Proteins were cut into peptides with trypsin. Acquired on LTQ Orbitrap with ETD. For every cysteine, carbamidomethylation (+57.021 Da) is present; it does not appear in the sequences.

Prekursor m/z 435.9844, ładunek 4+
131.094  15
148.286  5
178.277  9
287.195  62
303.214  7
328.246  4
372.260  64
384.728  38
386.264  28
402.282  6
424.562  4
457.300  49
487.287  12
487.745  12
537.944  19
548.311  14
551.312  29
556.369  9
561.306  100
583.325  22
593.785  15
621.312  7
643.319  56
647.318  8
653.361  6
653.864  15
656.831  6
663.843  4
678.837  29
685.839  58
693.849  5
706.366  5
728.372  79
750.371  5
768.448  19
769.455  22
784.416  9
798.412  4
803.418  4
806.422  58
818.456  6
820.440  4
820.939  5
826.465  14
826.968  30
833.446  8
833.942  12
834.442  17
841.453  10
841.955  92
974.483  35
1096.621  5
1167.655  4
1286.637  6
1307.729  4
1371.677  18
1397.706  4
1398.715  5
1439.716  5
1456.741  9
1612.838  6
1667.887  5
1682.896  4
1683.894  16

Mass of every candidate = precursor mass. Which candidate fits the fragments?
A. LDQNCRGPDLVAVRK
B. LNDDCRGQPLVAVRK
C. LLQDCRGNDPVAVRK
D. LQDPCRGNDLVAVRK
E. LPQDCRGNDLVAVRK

Answer: C

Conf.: 0.99
Fragment matches:
c13++: 728.372
c3: 372.260
z2: 287.195
z12++: 685.839
c14++: 806.422
c11++: 643.319
z4: 457.300
z7++: 384.728
c8: 974.483
c12++: 678.837
z3: 386.264
z7+H: 769.455
z7: 768.448
z12+H: 1371.677
z1: 131.094
c10++: 593.785
z10++: 548.311
c4: 487.287
c8++: 487.745
z5: 556.369
c5: 647.318
y2: 303.214
y3: 402.282
z10+H: 1096.621
c6: 803.418